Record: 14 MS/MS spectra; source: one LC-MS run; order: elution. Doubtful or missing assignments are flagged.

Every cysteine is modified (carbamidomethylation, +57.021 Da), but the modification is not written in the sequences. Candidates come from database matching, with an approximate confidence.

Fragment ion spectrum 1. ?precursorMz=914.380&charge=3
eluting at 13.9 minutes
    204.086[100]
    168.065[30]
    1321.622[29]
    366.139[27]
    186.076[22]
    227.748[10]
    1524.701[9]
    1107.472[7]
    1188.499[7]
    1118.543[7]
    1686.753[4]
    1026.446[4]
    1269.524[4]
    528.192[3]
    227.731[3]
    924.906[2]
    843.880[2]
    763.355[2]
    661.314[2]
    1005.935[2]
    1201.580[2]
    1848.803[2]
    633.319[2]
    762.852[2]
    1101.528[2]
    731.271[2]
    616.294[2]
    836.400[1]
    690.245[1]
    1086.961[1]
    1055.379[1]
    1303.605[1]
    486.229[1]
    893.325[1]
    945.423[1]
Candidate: unassigned

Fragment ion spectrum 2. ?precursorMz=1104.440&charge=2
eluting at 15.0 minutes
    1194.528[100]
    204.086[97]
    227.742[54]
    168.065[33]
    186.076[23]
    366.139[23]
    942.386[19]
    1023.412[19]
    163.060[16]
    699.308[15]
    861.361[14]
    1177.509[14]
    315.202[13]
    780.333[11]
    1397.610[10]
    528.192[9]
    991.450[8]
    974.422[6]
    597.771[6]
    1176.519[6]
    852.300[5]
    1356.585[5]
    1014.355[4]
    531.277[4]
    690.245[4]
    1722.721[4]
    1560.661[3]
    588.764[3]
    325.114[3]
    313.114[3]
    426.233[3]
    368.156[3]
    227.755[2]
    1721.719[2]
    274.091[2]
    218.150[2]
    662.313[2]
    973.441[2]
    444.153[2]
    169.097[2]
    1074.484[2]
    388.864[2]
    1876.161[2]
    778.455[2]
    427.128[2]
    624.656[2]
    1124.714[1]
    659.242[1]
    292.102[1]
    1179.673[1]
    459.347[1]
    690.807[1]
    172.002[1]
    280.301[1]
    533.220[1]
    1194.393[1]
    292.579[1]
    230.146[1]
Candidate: QSNMSEPAK with an N-glycan of about 1216 Da, composition not settled, probability 0.90
Peak annotations:
- y2, 218.150
- y3, 315.202
- y5, 531.277
- y6, 662.313
- y4-18, 426.233
- b3-17, 313.114
- b4-17, 444.153
- b6-18, 659.242
- HexNAc-2H2O oxonium, 168.065
- HexNAc-H2O oxonium, 186.076
- HexNAc oxonium, 204.086
- HexHexNAc oxonium, 366.139
- Hex2HexNAc oxonium, 528.192
- Y1^2, 597.771
- Y2^2, 699.308
- Y3^2, 780.333
- Y4^2, 861.361
- Y5^2, 942.386
- Y0, 991.450
- Y1, 1194.528
- Y2, 1397.610
- Y4, 1721.719
- internal PA, 169.097
- Y4 13C, 1722.721

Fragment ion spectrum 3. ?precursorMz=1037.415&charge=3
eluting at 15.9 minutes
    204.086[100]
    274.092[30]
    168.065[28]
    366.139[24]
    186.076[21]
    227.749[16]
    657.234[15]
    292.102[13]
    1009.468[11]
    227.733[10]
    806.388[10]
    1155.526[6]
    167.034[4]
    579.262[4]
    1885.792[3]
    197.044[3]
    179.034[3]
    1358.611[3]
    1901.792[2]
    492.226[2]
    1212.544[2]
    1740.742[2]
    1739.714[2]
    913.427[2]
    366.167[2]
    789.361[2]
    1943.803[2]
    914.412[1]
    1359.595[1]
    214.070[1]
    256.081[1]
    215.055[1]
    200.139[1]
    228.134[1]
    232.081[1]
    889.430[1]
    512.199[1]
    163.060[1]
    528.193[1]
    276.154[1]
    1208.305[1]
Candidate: N[Glycan:HexNAc6Hex4Fuc1NeuAc1]ISSEEK, probability 0.90
Molecular formula: C121H200N16O77
Bond coverage: 3 of 6
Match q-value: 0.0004
Peak annotations:
- y2, 276.154
- y4, 492.226
- y5, 579.262
- b2, 228.134
- a2, 200.139
- HexNAc-2H2O oxonium, 168.065
- HexNAc-H2O oxonium, 186.076
- HexNAc oxonium, 204.086
- NeuAc-H2O oxonium, 274.092
- NeuAc oxonium, 292.102
- HexHexNAc oxonium, 366.139
- HexHexNAcFuc oxonium, 512.199
- Hex2HexNAc oxonium, 528.193
- HexHexNAcNeuAc oxonium, 657.234
- Y0, 806.388
- Y1, 1009.468
- Y1+Fuc, 1155.526
- Y2, 1212.544
- Y2+Fuc, 1358.611

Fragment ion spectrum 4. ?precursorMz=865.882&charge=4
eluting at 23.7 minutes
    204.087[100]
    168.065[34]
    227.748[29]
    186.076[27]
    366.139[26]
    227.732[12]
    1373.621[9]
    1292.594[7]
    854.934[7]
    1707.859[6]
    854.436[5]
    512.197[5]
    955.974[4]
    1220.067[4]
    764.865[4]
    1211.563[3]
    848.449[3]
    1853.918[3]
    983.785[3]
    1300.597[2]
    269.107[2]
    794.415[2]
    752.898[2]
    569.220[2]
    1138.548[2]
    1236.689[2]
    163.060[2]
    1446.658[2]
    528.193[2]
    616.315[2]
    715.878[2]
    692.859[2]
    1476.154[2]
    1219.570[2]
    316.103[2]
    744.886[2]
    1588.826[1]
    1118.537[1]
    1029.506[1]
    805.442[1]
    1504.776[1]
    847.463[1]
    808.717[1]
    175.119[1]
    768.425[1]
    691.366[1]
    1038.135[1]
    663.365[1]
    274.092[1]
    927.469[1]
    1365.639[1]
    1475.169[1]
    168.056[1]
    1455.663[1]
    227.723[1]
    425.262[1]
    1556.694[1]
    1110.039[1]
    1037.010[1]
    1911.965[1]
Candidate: MHLNGSNVQVLHR, glycosylated (about 1956 Da of glycan, composition uncertain), probability 0.90
Peak annotations:
- y1, 175.119
- y3, 425.262
- y11, 1236.689
- b2, 269.107
- HexNAc-2H2O oxonium, 168.065
- HexNAc-H2O oxonium, 186.076
- HexNAc oxonium, 204.087
- HexHexNAc oxonium, 366.139
- HexHexNAcFuc oxonium, 512.197
- Hex2HexNAc oxonium, 528.193
- Y0^2, 752.898
- Y1^2, 854.436
- Y1+Fuc^2, 927.469
- Y2^2, 955.974
- Y3^2, 1037.010
- Y0, 1504.776
- Y1, 1707.859
- Y1+Fuc, 1853.918
- Y1^2 13C, 854.934

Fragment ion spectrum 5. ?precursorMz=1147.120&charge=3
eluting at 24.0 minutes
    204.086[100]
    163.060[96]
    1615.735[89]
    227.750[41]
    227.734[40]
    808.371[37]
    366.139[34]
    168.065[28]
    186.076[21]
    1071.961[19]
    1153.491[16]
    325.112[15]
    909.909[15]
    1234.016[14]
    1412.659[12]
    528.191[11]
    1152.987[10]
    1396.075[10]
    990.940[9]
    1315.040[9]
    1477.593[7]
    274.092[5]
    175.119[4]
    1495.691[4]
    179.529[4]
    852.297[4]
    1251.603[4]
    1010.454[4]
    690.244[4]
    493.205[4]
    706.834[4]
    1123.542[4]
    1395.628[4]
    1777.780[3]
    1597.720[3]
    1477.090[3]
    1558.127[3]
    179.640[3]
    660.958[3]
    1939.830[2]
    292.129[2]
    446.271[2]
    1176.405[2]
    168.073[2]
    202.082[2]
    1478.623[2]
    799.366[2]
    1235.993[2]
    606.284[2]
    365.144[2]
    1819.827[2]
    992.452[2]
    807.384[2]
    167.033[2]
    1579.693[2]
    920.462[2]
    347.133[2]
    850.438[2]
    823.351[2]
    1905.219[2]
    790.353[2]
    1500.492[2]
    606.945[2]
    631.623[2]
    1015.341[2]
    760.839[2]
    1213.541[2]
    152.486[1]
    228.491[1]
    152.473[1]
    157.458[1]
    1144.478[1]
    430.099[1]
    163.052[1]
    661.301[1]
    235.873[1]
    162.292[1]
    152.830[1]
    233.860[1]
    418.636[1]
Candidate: NSYQLCSN[Glycan:HexNAc2Hex10]GTLR, probability 0.90
Molecular formula: C133H219N21O81S
Bond coverage: 6 of 11
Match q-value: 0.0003
Peak annotations:
- y1, 175.119
- y4, 446.271
- y7, 807.384
- y8, 920.462
- b2, 202.082
- b3, 365.144
- b4, 493.205
- b5, 606.284
- y7-17, 790.353
- b3-18, 347.133
- HexNAc-2H2O oxonium, 168.065
- HexNAc-H2O oxonium, 186.076
- HexNAc oxonium, 204.086
- HexHexNAc oxonium, 366.139
- Hex2HexNAc oxonium, 528.191
- Y2^3, 606.945
- Y3^3, 660.958
- Y0^2, 706.834
- Y1^2, 808.371
- Y2^2, 909.909
- Y3^2, 990.940
- Y4^2, 1071.961
- Y5^2, 1152.987
- Y0, 1412.659
- Y1, 1615.735
- internal YQ, 292.129
- Y5^2 13C, 1153.491

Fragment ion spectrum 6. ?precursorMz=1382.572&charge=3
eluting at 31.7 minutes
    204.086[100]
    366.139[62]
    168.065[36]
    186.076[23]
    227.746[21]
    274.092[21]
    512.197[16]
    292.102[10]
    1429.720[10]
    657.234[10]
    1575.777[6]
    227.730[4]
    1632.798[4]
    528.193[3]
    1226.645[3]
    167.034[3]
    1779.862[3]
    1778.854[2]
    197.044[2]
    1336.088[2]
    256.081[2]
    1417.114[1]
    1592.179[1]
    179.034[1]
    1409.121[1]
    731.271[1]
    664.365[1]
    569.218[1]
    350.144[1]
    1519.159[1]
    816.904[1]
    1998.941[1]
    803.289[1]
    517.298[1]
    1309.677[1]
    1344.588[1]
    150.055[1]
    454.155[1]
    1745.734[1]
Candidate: FIN[Glycan:HexNAc6Hex6Fuc1NeuAc2]STFLEQK, probability 0.90
Molecular formula: C169H269N21O97
Bond coverage: 2 of 9
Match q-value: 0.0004
Peak annotations:
- y4, 517.298
- y5, 664.365
- HexNAc-2H2O oxonium, 168.065
- HexNAc-H2O oxonium, 186.076
- HexNAc oxonium, 204.086
- NeuAc-H2O oxonium, 274.092
- NeuAc oxonium, 292.102
- HexHexNAc oxonium, 366.139
- HexHexNAcFuc oxonium, 512.197
- Hex2HexNAc oxonium, 528.193
- HexHexNAcNeuAc oxonium, 657.234
- Y2^2, 816.904
- Y0, 1226.645
- Y1, 1429.720
- Y1+Fuc, 1575.777
- Y2, 1632.798
- Y2+Fuc, 1778.854
- Y2+Fuc 13C, 1779.862

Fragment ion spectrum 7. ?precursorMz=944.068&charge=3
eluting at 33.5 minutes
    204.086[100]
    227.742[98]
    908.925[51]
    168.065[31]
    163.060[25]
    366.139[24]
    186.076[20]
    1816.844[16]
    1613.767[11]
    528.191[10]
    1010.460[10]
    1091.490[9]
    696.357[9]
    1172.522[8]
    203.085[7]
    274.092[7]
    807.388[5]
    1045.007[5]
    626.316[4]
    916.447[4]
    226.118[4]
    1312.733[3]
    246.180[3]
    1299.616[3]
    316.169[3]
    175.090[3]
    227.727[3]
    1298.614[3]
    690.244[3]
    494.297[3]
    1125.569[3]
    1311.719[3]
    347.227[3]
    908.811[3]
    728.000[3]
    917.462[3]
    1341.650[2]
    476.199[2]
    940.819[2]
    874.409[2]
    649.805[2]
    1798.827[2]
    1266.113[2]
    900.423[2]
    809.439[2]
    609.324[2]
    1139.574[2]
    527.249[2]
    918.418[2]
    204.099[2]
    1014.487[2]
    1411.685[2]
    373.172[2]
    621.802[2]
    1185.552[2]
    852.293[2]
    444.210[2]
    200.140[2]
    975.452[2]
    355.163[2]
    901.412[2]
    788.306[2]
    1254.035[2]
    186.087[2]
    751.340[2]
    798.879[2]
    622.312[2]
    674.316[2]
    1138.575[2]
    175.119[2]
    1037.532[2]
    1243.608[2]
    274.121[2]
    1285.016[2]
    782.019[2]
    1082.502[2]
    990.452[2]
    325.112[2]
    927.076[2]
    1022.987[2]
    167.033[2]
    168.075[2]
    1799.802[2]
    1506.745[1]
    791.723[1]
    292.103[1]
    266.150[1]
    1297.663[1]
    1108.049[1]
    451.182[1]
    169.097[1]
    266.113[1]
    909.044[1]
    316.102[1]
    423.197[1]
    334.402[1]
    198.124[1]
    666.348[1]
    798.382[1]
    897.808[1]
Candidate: MALCTNNISDFTVK plus an N-glycan near 1216 Da; its composition is open, probability 0.90
Peak annotations:
- y2, 246.180
- y3, 347.227
- y4, 494.297
- y5, 609.324
- y6, 696.357
- y7, 809.439
- y9, 1037.532
- y10, 1138.575
- y11, 1298.614
- y11^2, 649.805
- y12, 1411.685
- b2, 203.085
- b3, 316.169
- b4, 476.199
- b8, 918.418
- b7-17, 788.306
- a2, 175.090
- HexNAc-2H2O oxonium, 168.065
- HexNAc-H2O oxonium, 186.076
- HexNAc oxonium, 204.086
- HexHexNAc oxonium, 366.139
- Hex2HexNAc oxonium, 528.191
- Y3^3, 728.000
- Y4^3, 782.019
- Y0^2, 807.388
- Y1^2, 908.925
- Y2^2, 1010.460
- Y3^2, 1091.490
- Y4^2, 1172.522
- Y0, 1613.767
- Y1, 1816.844
- internal LC, 274.121
- internal SDFT, 451.182
- y10 13C, 1139.574
- y11 13C, 1299.616

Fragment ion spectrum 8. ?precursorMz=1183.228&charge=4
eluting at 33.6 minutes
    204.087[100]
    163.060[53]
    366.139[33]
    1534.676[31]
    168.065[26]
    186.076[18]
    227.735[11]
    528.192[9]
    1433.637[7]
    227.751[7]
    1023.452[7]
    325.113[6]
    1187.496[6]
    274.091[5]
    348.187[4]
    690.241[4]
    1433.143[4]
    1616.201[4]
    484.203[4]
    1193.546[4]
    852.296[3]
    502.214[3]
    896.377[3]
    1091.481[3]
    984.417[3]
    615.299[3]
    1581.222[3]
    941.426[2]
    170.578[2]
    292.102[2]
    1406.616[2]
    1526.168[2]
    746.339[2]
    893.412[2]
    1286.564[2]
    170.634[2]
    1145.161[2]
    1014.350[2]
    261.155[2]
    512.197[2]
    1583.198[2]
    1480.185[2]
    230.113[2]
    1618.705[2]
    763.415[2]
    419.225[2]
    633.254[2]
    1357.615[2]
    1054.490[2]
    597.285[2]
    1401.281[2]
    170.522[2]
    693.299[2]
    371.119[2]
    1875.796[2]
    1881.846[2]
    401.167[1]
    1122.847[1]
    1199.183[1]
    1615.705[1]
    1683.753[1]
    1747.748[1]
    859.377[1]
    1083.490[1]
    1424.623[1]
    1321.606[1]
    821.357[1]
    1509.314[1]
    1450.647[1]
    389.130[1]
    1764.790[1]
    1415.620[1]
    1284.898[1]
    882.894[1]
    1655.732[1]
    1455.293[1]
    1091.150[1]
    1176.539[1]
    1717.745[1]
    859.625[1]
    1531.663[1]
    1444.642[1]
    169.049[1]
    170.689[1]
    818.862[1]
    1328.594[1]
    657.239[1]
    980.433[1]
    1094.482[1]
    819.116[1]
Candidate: IDGDTIMFSNVQESSSAVYQCNASNK with an N-glycan of about 1865 Da, composition not settled, probability 0.90
Peak annotations:
- y2, 261.155
- y3, 348.187
- y4, 419.225
- y6, 693.299
- y7, 821.357
- y8, 984.417
- y9, 1083.490
- y12, 1328.594
- y13, 1415.620
- b4, 401.167
- b5, 502.214
- b6, 615.299
- b7, 746.339
- b8, 893.412
- b9, 980.433
- b10, 1094.482
- b11, 1193.546
- b12, 1321.606
- b13, 1450.647
- b18, 1881.846
- b5-18, 484.203
- b6-18, 597.285
- b13-17, 1433.637
- b17-18, 1764.790
- HexNAc-2H2O oxonium, 168.065
- HexNAc-H2O oxonium, 186.076
- HexNAc oxonium, 204.087
- HexHexNAc oxonium, 366.139
- Hex2HexNAc oxonium, 528.192
- Y1^3, 1023.452
- Y2^3, 1091.150
- Y3^3, 1145.161
- Y4^3, 1199.183
- Y0^2, 1433.143
- Y1^2, 1534.676
- internal DGDT, 389.130
- Y2^3 13C, 1091.481

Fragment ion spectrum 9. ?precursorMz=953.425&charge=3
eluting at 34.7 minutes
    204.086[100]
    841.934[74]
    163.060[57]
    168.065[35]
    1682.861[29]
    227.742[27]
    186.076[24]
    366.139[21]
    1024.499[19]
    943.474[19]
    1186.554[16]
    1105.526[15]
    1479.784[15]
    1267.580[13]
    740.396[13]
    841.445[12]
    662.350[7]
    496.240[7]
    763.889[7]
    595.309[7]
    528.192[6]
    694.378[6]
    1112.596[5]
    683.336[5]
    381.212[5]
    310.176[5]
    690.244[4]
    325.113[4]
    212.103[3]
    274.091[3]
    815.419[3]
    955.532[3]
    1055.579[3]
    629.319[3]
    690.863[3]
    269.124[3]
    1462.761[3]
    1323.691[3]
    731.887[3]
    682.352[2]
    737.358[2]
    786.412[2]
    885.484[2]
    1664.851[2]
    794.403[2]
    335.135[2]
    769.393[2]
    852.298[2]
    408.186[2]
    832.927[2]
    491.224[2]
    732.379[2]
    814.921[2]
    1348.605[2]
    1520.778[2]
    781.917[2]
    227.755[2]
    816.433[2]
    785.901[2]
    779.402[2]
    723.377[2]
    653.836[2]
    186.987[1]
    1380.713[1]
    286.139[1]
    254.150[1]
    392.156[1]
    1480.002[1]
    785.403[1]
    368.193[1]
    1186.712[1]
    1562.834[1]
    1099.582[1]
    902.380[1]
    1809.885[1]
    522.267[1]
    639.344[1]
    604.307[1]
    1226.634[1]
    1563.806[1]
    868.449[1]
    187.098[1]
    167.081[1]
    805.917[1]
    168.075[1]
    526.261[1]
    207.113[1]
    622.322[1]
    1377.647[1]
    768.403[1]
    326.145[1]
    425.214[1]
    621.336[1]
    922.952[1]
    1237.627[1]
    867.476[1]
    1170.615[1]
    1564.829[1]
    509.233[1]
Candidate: VGPN[Glycan:HexNAc2Hex6]GTLFVVDAYK, probability 0.90
Molecular formula: C121H192N18O60
Bond coverage: 12 of 13
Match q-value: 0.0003
Peak annotations:
- y2, 310.176
- y3, 381.212
- y4, 496.240
- y5, 595.309
- y6, 694.378
- y7, 841.445
- y9, 1055.579
- y10, 1112.596
- y11, 1226.634
- y12, 1323.691
- y12^2, 662.350
- y13, 1380.713
- y13^2, 690.863
- b3, 254.150
- b4, 368.193
- b5, 425.214
- b6, 526.261
- b7, 639.344
- b8, 786.412
- b9, 885.484
- b11, 1099.582
- b12, 1170.615
- y12-17^2, 653.836
- y13-17^2, 682.352
- b5-17, 408.186
- b6-17, 509.233
- b7-18, 621.336
- b7-17, 622.322
- b8-18, 768.403
- b8-17, 769.393
- b9-18, 867.476
- b9-17, 868.449
- HexNAc-2H2O oxonium, 168.065
- HexNAc-H2O oxonium, 186.076
- HexNAc oxonium, 204.086
- HexHexNAc oxonium, 366.139
- Hex2HexNAc oxonium, 528.192
- Y2^3, 629.319
- Y3^3, 683.336
- Y4^3, 737.358
- Y0^2, 740.396
- Y1^2, 841.934
- Y2^2, 943.474
- Y3^2, 1024.499
- Y4^2, 1105.526
- Y5^2, 1186.554
- Y0, 1479.784
- Y1, 1682.861
- internal PN, 212.103
- internal GPN, 269.124
- internal VDA, 286.139
- internal GPNG, 326.145

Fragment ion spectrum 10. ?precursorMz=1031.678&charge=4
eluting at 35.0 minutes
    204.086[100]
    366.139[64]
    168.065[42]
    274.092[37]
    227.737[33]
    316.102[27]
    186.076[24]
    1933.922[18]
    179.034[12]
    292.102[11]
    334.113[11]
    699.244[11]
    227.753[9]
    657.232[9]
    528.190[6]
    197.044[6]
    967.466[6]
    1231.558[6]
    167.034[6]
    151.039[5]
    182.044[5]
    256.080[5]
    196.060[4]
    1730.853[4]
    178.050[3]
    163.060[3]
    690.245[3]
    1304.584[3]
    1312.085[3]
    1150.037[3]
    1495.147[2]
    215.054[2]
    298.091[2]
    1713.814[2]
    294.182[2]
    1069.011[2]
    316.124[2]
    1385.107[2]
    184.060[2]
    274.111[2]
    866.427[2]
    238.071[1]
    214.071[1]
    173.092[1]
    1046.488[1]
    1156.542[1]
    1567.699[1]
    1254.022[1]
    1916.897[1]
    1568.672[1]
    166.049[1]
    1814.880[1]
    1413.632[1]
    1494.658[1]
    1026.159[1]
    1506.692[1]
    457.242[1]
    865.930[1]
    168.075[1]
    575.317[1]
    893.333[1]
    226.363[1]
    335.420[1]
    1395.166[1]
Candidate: TALAAFNAQNNGTYFK carrying about 2393 Da of N-glycan of unsettled composition, probability 0.90
Peak annotations:
- y2, 294.182
- y3, 457.242
- y10, 1156.542
- b2, 173.092
- b6, 575.317
- b15-17, 1567.699
- HexNAc-2H2O oxonium, 168.065
- HexNAc-H2O oxonium, 186.076
- HexNAc oxonium, 204.086
- NeuAc-H2O oxonium, 274.092
- NeuAc oxonium, 292.102
- HexHexNAc oxonium, 366.139
- Hex2HexNAc oxonium, 528.190
- HexHexNAcNeuAc oxonium, 657.232
- Y0^2, 865.930
- Y1^2, 967.466
- Y2^2, 1069.011
- Y3^2, 1150.037
- Y5^2, 1312.085
- Y0, 1730.853
- Y1, 1933.922
- Y0^2 13C, 866.427

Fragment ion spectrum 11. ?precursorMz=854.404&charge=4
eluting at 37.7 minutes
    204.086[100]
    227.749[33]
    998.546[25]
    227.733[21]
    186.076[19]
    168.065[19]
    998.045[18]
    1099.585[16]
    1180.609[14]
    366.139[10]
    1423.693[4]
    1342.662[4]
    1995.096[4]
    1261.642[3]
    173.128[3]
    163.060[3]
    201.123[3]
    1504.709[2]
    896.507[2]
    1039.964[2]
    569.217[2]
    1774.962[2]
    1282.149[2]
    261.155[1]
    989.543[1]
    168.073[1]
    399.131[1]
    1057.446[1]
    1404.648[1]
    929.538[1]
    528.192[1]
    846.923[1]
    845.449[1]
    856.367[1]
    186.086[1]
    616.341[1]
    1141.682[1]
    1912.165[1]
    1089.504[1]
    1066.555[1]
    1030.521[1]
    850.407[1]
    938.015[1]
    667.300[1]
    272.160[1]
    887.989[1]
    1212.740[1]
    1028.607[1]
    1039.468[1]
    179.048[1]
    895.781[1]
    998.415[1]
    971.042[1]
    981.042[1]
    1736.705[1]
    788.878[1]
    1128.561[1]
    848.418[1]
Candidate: IN[Glycan:HexNAc4Hex5]NTHALVSLLQNLNK, probability 0.90
Molecular formula: C140H236N28O69
Bond coverage: 6 of 15
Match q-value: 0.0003
Peak annotations:
- y2, 261.155
- y5, 616.341
- y8, 929.538
- y9, 1028.607
- y10, 1141.682
- y11, 1212.740
- HexNAc-2H2O oxonium, 168.065
- HexNAc-H2O oxonium, 186.076
- HexNAc oxonium, 204.086
- HexHexNAc oxonium, 366.139
- Hex2HexNAc oxonium, 528.192
- Y0^2, 896.507
- Y1^2, 998.045
- Y2^2, 1099.585
- Y3^2, 1180.609
- Y4^2, 1261.642
- Y5^2, 1342.662
- Y1, 1995.096
- internal SL-28, 173.128
- internal SL, 201.123
- Y1^2 13C, 998.546

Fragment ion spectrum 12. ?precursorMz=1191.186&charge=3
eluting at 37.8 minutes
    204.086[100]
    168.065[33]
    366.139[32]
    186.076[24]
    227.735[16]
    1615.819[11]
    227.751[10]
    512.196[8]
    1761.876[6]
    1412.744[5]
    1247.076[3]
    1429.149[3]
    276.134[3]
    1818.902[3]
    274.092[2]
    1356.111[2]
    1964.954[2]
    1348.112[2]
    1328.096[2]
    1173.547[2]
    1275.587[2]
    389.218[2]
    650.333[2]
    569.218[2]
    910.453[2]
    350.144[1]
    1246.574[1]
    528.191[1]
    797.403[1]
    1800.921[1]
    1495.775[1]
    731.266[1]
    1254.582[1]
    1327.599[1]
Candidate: FQLLNFSSSELK carrying about 2159 Da of N-glycan of unsettled composition, probability 0.90
Peak annotations:
- y6, 650.333
- y7, 797.403
- b2, 276.134
- b3, 389.218
- HexNAc-2H2O oxonium, 168.065
- HexNAc-H2O oxonium, 186.076
- HexNAc oxonium, 204.086
- HexHexNAc oxonium, 366.139
- HexHexNAcFuc oxonium, 512.196
- Hex2HexNAc oxonium, 528.191
- Y0, 1412.744
- Y1, 1615.819
- Y1+Fuc, 1761.876
- Y2, 1818.902
- Y2+Fuc, 1964.954

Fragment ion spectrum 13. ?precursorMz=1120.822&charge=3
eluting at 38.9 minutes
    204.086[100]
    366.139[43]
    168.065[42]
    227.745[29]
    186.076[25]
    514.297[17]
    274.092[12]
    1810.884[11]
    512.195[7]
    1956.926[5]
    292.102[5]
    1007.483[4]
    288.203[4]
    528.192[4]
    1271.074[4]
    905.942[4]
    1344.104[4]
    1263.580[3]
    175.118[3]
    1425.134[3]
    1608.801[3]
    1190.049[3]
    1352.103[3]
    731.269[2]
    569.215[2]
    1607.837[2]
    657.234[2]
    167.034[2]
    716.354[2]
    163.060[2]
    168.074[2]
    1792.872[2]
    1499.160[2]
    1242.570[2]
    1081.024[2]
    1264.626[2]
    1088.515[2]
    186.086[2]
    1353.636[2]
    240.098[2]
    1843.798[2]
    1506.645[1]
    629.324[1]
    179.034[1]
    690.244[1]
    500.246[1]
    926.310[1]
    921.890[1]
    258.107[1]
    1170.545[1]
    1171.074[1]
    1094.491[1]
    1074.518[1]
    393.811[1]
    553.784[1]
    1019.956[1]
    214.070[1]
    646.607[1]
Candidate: EQLFFNLSDPELR carrying about 1753 Da of N-glycan of unsettled composition, probability 0.90
Peak annotations:
- y1, 175.118
- y2, 288.203
- y4, 514.297
- y5, 629.324
- y6, 716.354
- b2, 258.107
- b2-18, 240.098
- b4-18, 500.246
- HexNAc-2H2O oxonium, 168.065
- HexNAc-H2O oxonium, 186.076
- HexNAc oxonium, 204.086
- HexHexNAc oxonium, 366.139
- HexHexNAcFuc oxonium, 512.195
- Hex2HexNAc oxonium, 528.192
- Y1^2, 905.942
- Y2^2, 1007.483
- Y3^2, 1088.515
- Y1, 1810.884
- Y1+Fuc, 1956.926

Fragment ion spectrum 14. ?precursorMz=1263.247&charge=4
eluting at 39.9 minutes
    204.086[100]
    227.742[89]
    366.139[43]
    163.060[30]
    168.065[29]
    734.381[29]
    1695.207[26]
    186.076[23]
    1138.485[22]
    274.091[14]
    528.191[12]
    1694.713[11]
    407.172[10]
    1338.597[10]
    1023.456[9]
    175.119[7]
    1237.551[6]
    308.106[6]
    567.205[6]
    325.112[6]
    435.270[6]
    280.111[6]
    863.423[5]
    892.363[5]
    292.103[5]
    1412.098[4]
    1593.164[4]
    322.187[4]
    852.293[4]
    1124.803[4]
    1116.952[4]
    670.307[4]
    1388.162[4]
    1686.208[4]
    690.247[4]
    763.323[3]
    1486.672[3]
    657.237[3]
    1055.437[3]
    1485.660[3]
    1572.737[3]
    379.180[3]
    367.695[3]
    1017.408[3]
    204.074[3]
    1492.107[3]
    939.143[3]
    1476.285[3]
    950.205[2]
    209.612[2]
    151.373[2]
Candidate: CFVCPVEYNNDTNSFTVDCEPSDLFR, glycosylated (about 1865 Da of glycan, composition uncertain), probability 0.90
Peak annotations:
- y1, 175.119
- y2, 322.187
- y3, 435.270
- y6, 734.381
- y6^2, 367.695
- y7, 863.423
- y8, 1023.456
- y9, 1138.485
- y10, 1237.551
- y11, 1338.597
- y12, 1485.660
- b2, 308.106
- b3, 407.172
- b4, 567.205
- b6, 763.323
- b7, 892.363
- b8, 1055.437
- a2, 280.111
- a3, 379.180
- HexNAc-2H2O oxonium, 168.065
- HexNAc-H2O oxonium, 186.076
- HexNAc oxonium, 204.086
- HexHexNAc oxonium, 366.139
- Hex2HexNAc oxonium, 528.191
- Y3^4, 939.143
- Y0^2, 1593.164
- Y1^2, 1694.713
- y12 13C, 1486.672
- Y1^2 13C, 1695.207

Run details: The proteins underwent trypsin digestion. Fragmentation | HCD.